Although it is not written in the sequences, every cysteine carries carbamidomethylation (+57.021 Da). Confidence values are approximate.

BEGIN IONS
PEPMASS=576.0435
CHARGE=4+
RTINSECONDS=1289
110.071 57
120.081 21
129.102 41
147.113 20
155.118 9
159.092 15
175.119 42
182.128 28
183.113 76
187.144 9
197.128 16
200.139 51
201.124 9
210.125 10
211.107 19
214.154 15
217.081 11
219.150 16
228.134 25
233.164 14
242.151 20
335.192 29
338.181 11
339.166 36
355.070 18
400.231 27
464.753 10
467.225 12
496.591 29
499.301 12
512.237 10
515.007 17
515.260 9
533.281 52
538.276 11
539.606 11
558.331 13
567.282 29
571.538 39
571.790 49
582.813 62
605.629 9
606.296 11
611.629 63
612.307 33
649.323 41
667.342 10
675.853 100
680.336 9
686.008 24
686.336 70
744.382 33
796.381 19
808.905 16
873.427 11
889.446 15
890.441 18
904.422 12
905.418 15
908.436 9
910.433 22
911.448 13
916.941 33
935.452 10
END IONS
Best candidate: QVQLSEEHWVHESGRPVQR
Certainty: firm, 99%
Chemical formula: C99H153N33O31 | Theoretical neutral mass: 2300.1410 Da | Mass error: +1.7 ppm | Intensity explained: 65% | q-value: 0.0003 | From protein: Basement membrane-specific heparan sulfate proteoglycan core protein (HSPG2, A0AAA9TDR0) | Neutral mass: 2300.145 Da
Peak assignments:
  110.071 H immonium
  159.092 W immonium
  175.119 y1
  183.113 int. LS-H2O
  197.128 int. PV
  200.139 a2
  201.124 int. LS
  210.125 b2-H2O
  211.107 b2-NH3
  214.154 int. QL-CO
  217.081 int. SE
  228.134 b2
  242.151 int. QL
  338.181 b3-H2O
  339.166 b3-NH3
  400.231 y7^2
  464.753 y8^2
  467.225 b8-H2O^2
  496.591 y12^3
  499.301 y4
  533.281 y9^2
  539.606 y13^3
  571.538 precursor-H2O^4
  571.790 precursor-NH3^4
  582.813 y10^2
  611.629 y15^3
  649.323 y16^3
  667.342 b6-H2O
  675.853 y11^2
  744.382 y12^2
  796.381 b7-H2O
  808.905 y13^2
  873.427 y14^2
  908.436 y15-NH3^2
  916.941 y15^2

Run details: Species: Bos taurus. Recorded for this sample: strain: Holstein; material: rumen epithelium. Cleavage enzyme: trypsin. Instrument = Q Exactive HF; fragmentation = HCD.